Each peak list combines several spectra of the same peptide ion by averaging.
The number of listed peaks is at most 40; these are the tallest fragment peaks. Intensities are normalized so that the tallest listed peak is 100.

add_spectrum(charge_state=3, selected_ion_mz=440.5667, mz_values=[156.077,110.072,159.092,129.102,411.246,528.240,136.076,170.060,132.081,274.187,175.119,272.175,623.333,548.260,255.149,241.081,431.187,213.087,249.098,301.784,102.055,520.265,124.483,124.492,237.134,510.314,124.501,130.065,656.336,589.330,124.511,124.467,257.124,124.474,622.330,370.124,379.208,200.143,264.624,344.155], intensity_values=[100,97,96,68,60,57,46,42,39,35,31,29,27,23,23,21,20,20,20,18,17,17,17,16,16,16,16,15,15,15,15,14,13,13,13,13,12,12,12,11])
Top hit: WLQHVKPSSTH, 99%
Mods: none
Molecular formula: C60H90N18O16
Calculated monoisotopic mass: 1318.6782 Da
Share of listed intensity explained: 43%
Cleavages seen: 6 of 10
Protein's organism: Escherichia coli
Order taken from the database: W1-V5
Identified fragments: 110.07 -> H immonium; 156.08 -> y1+; 159.09 -> W immonium; 237.13 -> HV internal; 257.12 -> y2+; 264.62 -> y5++; 272.18 -> a2+; 344.16 -> y3+; 379.21 -> LQH internal; 431.19 -> y4+; 528.24 -> y5+; 548.26 -> b4-NH3+; 656.34 -> y6+

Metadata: The sample originates from Escherichia coli. Fragmentation by HCD.